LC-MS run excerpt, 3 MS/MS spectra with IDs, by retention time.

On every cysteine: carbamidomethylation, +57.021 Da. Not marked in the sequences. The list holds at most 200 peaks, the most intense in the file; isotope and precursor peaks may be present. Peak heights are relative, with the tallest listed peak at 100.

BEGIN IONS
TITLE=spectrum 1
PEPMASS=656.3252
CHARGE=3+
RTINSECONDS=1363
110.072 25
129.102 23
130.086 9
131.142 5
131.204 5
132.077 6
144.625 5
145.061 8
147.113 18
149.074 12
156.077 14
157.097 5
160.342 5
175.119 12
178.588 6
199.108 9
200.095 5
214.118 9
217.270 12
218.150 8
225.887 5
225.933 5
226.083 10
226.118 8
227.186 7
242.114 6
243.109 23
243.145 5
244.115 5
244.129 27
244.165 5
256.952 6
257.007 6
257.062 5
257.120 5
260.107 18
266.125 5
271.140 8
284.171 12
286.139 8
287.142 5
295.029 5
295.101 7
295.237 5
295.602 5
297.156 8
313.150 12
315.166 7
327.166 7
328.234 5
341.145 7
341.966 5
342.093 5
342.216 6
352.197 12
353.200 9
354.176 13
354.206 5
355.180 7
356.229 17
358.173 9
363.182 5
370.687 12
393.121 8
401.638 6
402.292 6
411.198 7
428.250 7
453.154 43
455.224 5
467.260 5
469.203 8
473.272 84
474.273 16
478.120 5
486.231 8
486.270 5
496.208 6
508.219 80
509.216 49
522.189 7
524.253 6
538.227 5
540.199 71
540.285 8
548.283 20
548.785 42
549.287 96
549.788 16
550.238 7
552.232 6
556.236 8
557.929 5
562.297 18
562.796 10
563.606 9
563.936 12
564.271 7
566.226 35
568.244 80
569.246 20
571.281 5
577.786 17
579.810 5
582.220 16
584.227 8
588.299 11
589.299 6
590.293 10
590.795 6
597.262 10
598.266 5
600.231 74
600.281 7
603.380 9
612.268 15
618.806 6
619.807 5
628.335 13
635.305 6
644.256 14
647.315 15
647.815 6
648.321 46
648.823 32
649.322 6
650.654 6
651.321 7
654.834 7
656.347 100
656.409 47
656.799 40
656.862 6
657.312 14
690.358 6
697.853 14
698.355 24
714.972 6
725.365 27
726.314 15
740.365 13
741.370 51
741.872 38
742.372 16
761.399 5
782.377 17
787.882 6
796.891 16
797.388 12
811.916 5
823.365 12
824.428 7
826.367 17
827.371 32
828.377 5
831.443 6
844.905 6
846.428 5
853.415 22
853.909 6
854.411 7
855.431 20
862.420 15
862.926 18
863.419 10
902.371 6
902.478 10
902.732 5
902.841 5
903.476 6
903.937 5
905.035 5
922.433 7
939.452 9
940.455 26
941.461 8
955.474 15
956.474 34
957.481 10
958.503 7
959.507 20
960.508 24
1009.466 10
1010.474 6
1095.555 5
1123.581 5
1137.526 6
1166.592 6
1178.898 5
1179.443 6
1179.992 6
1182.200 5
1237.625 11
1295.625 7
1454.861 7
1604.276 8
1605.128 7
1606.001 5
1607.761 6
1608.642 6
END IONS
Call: SGVNQSVGDGK(gg)VHDPSAAK (prob. 99%)
Chemical formula: C80H131N27O31
Source protein: Ribonucleotide reductase small subunit (A0A0F7SFI9)
Species: Phaffia rhodozyma
Neutral mass: 1965.954 Da
Order not fixed by the main ion series: S1-G2, G8-D9, G10-K11, P15-A17
Peaks accounted for:
110.072  imm(H)
129.102  y1-H2O
130.086  y1-NH3
145.061  b2
147.113  y1
218.150  y2
226.118  b3-H2O
244.129  b3
271.140  int(GVN)
286.139  y6-NH3^2
297.156  int(QSV-H2O)
315.166  int(QSV)
327.166  int(PSAA)
341.145  b4-NH3
354.176  y7-H2O^2
358.173  b4
363.182  y7^2
469.203  b5-NH3
473.272  y5
474.273  y5 isotope
486.231  b5
556.236  b6-NH3
562.297  y10^2
562.796  y10^2 isotope
588.299  y6
589.299  y6 isotope
648.321  y12^2
648.823  y12^2 isotope
649.322  y12^2 2nd isotope
650.654  precursor-NH3^3
697.853  y13^2
741.370  y14^2
741.872  y14^2 isotope
742.372  y14^2 2nd isotope
796.891  y15-NH3^2
797.388  y15-NH3^2 isotope
824.428  y8
826.367  b9-H2O
853.415  y16-H2O^2
853.909  y16-H2O^2 isotope
854.411  y16-H2O^2 2nd isotope
862.420  y16^2
862.926  y16^2 isotope
1123.581  y10
1295.625  y12

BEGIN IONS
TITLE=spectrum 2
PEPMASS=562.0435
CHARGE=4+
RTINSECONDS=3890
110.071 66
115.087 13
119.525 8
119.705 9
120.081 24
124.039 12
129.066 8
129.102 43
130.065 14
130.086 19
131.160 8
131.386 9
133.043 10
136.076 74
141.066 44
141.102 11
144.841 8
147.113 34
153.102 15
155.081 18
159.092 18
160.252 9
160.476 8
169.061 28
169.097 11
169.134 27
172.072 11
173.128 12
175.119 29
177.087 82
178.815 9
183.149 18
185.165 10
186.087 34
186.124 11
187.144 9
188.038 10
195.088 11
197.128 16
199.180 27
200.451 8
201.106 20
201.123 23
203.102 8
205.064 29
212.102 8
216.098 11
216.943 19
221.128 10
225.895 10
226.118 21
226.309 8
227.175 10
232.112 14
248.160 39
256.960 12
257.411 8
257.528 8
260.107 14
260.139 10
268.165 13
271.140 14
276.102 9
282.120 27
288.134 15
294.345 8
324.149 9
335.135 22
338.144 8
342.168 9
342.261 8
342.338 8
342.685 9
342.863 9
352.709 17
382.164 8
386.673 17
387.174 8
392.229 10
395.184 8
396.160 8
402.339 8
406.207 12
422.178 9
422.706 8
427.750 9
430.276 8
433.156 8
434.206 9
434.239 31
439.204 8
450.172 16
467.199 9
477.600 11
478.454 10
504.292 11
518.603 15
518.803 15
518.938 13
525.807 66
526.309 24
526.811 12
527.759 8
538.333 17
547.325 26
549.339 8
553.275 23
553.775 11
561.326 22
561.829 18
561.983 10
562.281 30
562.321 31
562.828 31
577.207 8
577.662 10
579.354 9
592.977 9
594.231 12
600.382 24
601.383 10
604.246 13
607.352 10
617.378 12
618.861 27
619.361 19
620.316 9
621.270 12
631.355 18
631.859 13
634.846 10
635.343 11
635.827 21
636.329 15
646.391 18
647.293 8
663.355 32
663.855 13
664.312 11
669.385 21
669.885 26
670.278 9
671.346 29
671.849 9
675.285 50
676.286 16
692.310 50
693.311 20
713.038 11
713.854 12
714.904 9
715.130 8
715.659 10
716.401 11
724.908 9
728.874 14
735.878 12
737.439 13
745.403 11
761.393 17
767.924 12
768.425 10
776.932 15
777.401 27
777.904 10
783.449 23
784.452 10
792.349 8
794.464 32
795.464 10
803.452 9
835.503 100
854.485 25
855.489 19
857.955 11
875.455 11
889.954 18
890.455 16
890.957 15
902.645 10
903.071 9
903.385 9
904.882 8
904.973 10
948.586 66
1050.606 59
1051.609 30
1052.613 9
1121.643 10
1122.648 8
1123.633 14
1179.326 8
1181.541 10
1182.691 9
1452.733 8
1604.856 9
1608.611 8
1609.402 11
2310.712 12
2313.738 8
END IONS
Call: YGNVCVSQTLSK(gg)GHGLAAIR (prob. 99%)
Chemical formula: C95H157N31O30S
Source protein: histidinol-phosphate transaminase (A0A0F7SUF0)
Species: Phaffia rhodozyma
Neutral mass: 2244.145 Da
Order not fixed by the main ion series: Y1-N3, S7-Q8, G15-L16, A17-I19
Peaks accounted for:
110.071  imm(H)
133.043  imm(C(cam))
136.076  imm(Y)
175.119  y1
335.135  b3
406.207  a4
430.276  y4
434.206  b4
518.803  y9^2
577.207  b5-NH3
594.231  b5
600.382  y6
601.383  y6 isotope
618.861  y11^2
619.361  y11^2 isotope
669.385  y12^2
669.885  y12^2 isotope
675.285  b6-H2O
676.286  b6-H2O isotope
724.908  y13-NH3^2
737.439  y7
767.924  y14-H2O^2
768.425  y14-H2O^2 isotope
776.932  y14^2
794.464  y8
795.464  y8 isotope
1123.633  y10

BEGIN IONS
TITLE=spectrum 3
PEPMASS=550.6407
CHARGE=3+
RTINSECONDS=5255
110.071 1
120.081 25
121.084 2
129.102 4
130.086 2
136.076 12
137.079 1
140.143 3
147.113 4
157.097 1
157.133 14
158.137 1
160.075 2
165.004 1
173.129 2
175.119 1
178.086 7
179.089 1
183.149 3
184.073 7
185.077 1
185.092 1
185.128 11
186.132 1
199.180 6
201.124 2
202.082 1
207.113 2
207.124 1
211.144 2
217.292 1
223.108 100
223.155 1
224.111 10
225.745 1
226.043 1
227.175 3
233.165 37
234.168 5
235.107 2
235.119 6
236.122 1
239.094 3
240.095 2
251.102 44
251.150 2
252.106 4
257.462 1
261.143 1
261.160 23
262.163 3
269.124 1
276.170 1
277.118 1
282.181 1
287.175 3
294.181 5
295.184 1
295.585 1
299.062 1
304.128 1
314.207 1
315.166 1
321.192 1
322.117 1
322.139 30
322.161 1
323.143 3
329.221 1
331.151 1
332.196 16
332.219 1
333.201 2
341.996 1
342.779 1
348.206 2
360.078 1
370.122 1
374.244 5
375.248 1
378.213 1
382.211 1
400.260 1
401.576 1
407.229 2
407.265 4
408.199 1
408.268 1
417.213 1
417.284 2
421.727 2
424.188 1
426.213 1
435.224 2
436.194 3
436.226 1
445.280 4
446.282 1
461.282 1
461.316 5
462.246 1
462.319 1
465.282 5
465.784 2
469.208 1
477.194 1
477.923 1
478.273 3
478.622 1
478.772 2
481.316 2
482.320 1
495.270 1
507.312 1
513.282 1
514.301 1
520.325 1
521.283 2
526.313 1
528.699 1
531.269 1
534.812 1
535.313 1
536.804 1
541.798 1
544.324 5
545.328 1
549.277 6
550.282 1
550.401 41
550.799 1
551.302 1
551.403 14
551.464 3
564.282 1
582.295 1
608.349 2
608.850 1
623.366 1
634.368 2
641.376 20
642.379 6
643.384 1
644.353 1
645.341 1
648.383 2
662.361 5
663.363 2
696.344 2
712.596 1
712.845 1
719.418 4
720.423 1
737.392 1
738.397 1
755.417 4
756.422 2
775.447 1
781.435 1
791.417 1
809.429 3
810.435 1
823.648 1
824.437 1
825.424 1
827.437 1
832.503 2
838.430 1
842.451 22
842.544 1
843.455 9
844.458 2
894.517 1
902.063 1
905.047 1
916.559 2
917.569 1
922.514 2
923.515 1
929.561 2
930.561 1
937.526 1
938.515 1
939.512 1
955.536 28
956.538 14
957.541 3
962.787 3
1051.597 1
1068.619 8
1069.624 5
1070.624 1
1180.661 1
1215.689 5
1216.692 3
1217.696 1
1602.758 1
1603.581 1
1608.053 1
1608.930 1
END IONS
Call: SYAIFILSNPHLFK (prob. 99%)
Chemical formula: C81H120N18O19
Source protein: type I protein arginine methyltransferase (A0A0F7SP58)
Species: Phaffia rhodozyma
Neutral mass: 1648.900 Da
Order not fixed by the main ion series: S1-Y2
Peaks accounted for:
110.071  imm(H)
120.081  imm(F)
121.084  imm(F) isotope
129.102  y1-H2O
130.086  y1-NH3
136.076  imm(Y)
137.079  imm(Y) isotope
147.113  y1
157.133  int(AI-CO)
158.137  int(AI-CO) isotope
173.129  int(LS-CO)
184.073  int(SN-H2O)
185.077  int(SN-H2O) isotope
185.128  int(AI)
186.132  int(AI) isotope
199.180  int(IL-CO)
201.124  int(LS)
202.082  int(SN)
207.113  int(YA-CO)
207.124  int(PH-CO)
223.108  a2
223.155  int(HL-CO)
224.111  a2 isotope
227.175  int(IL)
233.165  int(IF-CO)
234.168  int(IF-CO) isotope
235.107  int(YA)
235.119  int(PH)
236.122  int(PH) isotope
251.102  b2
251.150  int(HL)
252.106  b2 isotope
261.160  int(IF)
262.163  int(IF) isotope
276.170  y2-H2O
294.181  y2
295.184  y2 isotope
304.128  b3-H2O
314.207  int(ILS)
315.166  int(LSN)
321.192  y5^2
322.139  b3
323.143  b3 isotope
332.196  int(AIF)
333.201  int(AIF) isotope
374.244  int(IFI)
375.248  int(IFI) isotope
378.213  y6^2
407.229  a4
407.265  y3
408.268  y3 isotope
417.213  b4-H2O
421.727  y7^2
435.224  b4
436.194  int(SNPH)
436.226  b4 isotope
445.280  int(AIFI)
446.282  int(AIFI) isotope
462.246  int(NPHL)
478.273  y8^2
478.772  y8^2 isotope
495.270  int(PHLF)
526.313  y4-H2O
534.812  y9^2
535.313  y9^2 isotope
544.324  y4
545.328  y4 isotope
564.282  b5-H2O
582.295  b5
608.349  y10^2
608.850  y10^2 isotope
641.376  y5
642.379  y5 isotope
643.384  y5 2nd isotope
755.417  y6
756.422  y6 isotope
824.437  y7-H2O
825.424  y7-NH3
842.451  y7
843.455  y7 isotope
844.458  y7 2nd isotope
937.526  y8-H2O
938.515  y8-NH3
939.512  y8-NH3 isotope
955.536  y8
956.538  y8 isotope
957.541  y8 2nd isotope
1051.597  y9-NH3
1068.619  y9
1069.624  y9 isotope
1070.624  y9 2nd isotope
1215.689  y10
1216.692  y10 isotope
1217.696  y10 2nd isotope

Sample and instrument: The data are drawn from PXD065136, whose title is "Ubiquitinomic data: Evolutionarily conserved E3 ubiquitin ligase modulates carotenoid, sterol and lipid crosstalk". Taxon: Phaffia rhodozyma. Sample details: strain: CBS 6938; genotype: wild type; material: cells; time: 12 h culture; extract: K-ε-GG ubiquitin remnant peptide enrichment. Digestion: trypsin. Instrument and fragmentation method: Q Exactive HF-X, HCD.